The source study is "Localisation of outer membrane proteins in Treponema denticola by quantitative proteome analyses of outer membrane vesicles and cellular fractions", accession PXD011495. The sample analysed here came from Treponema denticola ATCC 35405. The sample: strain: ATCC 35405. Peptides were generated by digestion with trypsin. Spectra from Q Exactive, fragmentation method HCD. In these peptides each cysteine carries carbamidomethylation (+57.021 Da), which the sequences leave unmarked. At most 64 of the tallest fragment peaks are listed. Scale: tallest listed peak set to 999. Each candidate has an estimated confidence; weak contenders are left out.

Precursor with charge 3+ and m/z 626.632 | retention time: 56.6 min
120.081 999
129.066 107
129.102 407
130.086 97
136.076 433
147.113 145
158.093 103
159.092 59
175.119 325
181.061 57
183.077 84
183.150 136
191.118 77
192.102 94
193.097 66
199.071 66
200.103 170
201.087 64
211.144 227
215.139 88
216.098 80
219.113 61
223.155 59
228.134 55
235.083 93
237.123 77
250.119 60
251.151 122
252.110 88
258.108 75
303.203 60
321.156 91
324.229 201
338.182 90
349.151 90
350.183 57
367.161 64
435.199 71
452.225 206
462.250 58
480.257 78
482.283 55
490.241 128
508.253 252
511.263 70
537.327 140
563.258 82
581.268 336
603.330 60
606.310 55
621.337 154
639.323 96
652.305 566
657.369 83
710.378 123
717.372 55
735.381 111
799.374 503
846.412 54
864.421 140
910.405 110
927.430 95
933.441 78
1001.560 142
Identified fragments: 175.119 y1 +R | 338.182 y2 +Y | 452.225 y3 +N | 581.268 y4 +E | 652.305 y5 +A | 799.374 y6 +F | 927.430 y7 +Q | 258.108 b3 +(ac)-GGT | 508.253 b5 +LH | 621.337 b6 +L | 735.381 b7 +N | 864.421 b8 +E | 158.093 y1-NH3 | 321.156 y2-NH3 | 435.199 y3-NH3 | 563.258 y4-H2O | 910.405 y7-NH3 | 490.241 b5-H2O | 603.330 b6-H2O | 717.372 b7-H2O | 846.412 b8-H2O | 933.441 b9-H2O | 129.066 a2 | 480.257 a5 | 183.077 int. AE-H2O | 191.118 int. FA-CO | 201.087 int. AE | 215.139 int. TL | 216.098 int. SQ | 219.113 int. FA | 223.155 int. LH-CO | 228.134 int. LN | 251.151 int. LH | 120.081 imm(F) | 136.076 imm(Y)
Peptide: (ac)-GGTLHLNESQFAENYR
Estimated confidence: 80%